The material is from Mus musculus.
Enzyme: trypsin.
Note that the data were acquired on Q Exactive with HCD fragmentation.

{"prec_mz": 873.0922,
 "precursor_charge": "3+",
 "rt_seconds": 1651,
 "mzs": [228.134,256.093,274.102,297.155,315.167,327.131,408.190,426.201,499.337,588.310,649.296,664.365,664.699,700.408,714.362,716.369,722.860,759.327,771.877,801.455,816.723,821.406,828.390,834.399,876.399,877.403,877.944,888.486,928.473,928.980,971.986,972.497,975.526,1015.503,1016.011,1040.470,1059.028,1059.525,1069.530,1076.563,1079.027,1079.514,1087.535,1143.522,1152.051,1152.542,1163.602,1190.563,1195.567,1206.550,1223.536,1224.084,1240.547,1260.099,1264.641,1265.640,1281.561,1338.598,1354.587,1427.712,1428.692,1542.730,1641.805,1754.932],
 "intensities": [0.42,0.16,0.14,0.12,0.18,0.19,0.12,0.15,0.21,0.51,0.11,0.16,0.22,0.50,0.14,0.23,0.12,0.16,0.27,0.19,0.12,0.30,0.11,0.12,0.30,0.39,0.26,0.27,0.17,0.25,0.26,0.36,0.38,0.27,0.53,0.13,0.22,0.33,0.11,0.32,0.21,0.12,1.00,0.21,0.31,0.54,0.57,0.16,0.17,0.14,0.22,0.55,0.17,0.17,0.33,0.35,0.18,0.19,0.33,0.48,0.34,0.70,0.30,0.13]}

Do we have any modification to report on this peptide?
No modification to report.

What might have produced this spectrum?
VAGSEGSSSTLVDYTSTSSTGGSPVRK
Confidence: 0.99

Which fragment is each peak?
y4	499.337
y7	700.408
y8	801.455
y9	888.486
y10	975.526
y11	1076.563
y12	1163.602
y13	1264.641
y14	1427.712
y14^2	714.362
y15	1542.730
y15^2	771.877
y16	1641.805
y16^2	821.406
y17^2	877.944
y18^2	928.473
y19^2	971.986
y20^2	1015.503
y21^2	1059.028
y22^2	1087.535
y23^2	1152.051
y24^2	1195.567
y25^2	1224.084
b3	228.134
b4	315.167
b13	1190.563
y11-NH3	1059.525
y22-NH3^2	1079.027
y23-NH3^2	1143.522
b4-H2O	297.155
b5-H2O	426.201
internal GSE-H2O	256.093
internal GSE	274.102
y18^2 iso1	928.980
y20^2 iso1	1016.011
y13 iso1	1265.640

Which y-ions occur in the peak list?
y4, y7, y8, y9, y10, y11, y12, y13, y14, y15, y16, y17, y18, y19, y20, y21, y22, y23, y24 and y25.